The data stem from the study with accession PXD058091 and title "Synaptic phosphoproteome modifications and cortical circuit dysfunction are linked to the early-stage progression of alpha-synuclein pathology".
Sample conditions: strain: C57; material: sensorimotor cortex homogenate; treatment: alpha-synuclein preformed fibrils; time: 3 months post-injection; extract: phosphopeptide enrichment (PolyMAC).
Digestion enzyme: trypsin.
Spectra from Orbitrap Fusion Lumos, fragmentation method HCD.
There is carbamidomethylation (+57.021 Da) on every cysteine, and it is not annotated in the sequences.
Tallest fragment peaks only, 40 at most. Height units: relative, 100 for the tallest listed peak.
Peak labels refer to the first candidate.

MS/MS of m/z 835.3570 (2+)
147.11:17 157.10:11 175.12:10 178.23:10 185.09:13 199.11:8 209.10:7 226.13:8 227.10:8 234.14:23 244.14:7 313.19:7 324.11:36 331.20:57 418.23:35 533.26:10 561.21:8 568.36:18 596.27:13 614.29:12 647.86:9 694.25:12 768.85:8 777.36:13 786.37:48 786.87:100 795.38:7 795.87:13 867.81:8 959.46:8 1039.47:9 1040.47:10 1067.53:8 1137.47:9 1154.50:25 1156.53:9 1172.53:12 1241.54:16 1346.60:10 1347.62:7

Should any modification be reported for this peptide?
Yes. The peptide carries the following: phosphorylation on S2.

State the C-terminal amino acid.
Lysine (K).

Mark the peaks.
147.11 (y1 +K) | 234.14 (y2 +S) | 331.20 (y3 +P) | 418.23 (y4 +S) | 533.26 (y5 +D) | 1346.60 (y13) | 324.11 (b2 +RS(+79.97)) | 694.25 (b6) | 313.19 (y3-H2O) | 226.13 (b2-H3PO4) | 561.21 (b5-H2O) | 596.27 (b6-H3PO4) | 1154.50 (b11-H3PO4) | 1241.54 (b12-H3PO4) | 786.37 (precursor-H3PO4^2+) | 157.10 (PS-CO internal) | 185.09 (PS internal)

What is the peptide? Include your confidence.
RS(+79.97)PSADQSLDDSPSK 0.95

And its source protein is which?
Potassium voltage-gated channel subfamily KQT member 2 (Kcnq2, Q9Z351), residues 437 to 451.

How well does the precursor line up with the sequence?
We calculate m/z 835.3569, so the error is +0.1 ppm.

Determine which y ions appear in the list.
y1, y2, y3, y4, y5 and y13.